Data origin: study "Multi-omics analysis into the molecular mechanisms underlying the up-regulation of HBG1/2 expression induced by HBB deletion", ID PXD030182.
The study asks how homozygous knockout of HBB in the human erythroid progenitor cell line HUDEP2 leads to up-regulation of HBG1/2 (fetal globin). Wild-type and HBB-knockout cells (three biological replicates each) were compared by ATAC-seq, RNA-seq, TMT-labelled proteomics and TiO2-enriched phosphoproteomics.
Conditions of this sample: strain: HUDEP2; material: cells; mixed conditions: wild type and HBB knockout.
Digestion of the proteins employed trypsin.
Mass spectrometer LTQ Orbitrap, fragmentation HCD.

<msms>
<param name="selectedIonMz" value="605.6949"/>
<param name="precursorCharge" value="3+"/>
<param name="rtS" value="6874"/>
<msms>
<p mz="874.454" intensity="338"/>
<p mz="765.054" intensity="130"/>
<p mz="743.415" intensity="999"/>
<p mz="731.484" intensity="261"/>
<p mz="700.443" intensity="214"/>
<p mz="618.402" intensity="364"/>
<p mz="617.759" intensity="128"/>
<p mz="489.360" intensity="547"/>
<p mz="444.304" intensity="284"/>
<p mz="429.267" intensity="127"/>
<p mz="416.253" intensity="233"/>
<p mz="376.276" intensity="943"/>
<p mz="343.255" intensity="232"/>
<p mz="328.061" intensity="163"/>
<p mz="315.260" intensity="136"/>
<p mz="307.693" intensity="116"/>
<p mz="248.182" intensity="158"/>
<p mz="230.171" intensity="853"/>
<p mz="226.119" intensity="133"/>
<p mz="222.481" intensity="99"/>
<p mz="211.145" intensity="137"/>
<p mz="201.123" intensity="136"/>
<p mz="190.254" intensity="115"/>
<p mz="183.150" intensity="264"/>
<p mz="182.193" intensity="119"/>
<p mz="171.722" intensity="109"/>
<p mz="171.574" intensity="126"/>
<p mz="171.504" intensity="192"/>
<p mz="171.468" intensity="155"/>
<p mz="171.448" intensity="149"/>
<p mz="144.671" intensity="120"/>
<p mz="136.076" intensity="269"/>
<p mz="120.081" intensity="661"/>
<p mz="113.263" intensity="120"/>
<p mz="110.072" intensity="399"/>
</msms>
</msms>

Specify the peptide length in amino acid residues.
Peptide length = 12 residues.

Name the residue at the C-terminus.
Residue: lysine (K).

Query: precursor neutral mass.
1814.063 Da, calculated as (m/z − 1.00728) × 3.

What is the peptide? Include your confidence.
[TMT6plex]-LTPSDMPLLELK[TMT6plex]
Estimated probability: 0.99

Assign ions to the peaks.
int PL-CO = 183.150 | int PL = 211.145 | cleaved tag = 230.171 | a1+ = 315.260 | b1+ = 343.255 | y1+ = 376.276 | b2+ = 444.304 | y2+ = 489.360 | y3+ = 618.402 | y4+ = 731.484 | b5+ = 743.415 | b6+ = 874.454

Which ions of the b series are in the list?
b1, b2, b5 and b6.

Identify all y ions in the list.
y1, y2, y3 and y4.